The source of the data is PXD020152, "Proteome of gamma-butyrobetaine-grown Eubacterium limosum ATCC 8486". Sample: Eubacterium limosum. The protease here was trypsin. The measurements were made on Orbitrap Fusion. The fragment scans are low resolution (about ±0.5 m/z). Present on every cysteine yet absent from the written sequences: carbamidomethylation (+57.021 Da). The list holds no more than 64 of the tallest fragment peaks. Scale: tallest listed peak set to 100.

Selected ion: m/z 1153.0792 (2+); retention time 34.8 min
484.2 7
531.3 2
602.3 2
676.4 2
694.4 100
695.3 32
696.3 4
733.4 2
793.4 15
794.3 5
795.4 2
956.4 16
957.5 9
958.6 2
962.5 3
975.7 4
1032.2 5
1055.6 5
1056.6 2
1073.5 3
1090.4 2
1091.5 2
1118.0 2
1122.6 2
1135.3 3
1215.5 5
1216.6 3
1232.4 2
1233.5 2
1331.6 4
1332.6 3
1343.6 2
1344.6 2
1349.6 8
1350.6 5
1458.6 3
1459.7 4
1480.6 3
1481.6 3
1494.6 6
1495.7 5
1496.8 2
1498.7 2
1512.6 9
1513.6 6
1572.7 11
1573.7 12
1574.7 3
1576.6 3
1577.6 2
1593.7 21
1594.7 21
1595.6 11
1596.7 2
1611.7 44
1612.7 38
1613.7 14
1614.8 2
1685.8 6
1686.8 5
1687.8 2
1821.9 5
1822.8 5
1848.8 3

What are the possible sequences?
EILTYINDQCVYVPISYSK
Match confidence: confident
Alternatives: none found

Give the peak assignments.
484.2 = y4; 694.4 = y6 +PI; 793.4 = y7 +V; 956.4 = y8 +Y; 1055.6 = y9 +V; 1215.5 = y10 +C; 1343.6 = y11 +Q; 1458.6 = y12 +D; 1572.7 = y13 +N; 1685.8 = y14 +I; 1848.8 = y15 +Y; 733.4 = b6; 962.5 = b8 +ND; 1090.4 = b9 +Q; 1349.6 = b11 +CV; 1512.6 = b12 +Y; 1611.7 = b13 +V; 1821.9 = b15 +PI; 602.3 = b5-H2O; 1073.5 = b9-NH3; 1232.4 = b10-H2O; 1331.6 = b11-H2O; 1494.6 = b12-H2O; 1593.7 = b13-H2O; 695.3 = y6 iso1; 794.3 = y7 iso1; 957.5 = y8 iso1; 1056.6 = y9 iso1; 1216.6 = y10 iso1; 1350.6 = b11 iso1; 1459.7 = y12 iso1; 1513.6 = b12 iso1; 1573.7 = y13 iso1; 1612.7 = b13 iso1; 1686.8 = y14 iso1; 1822.8 = b15 iso1

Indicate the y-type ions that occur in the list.
y4, y6, y7, y8, y9, y10, y11, y12, y13, y14 and y15.

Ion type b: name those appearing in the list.
b6, b8, b9, b11, b12, b13 and b15.

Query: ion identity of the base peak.
The m/z 694.4 peak is y6, meaning the last 6 residues (PISYSK), charge 1+.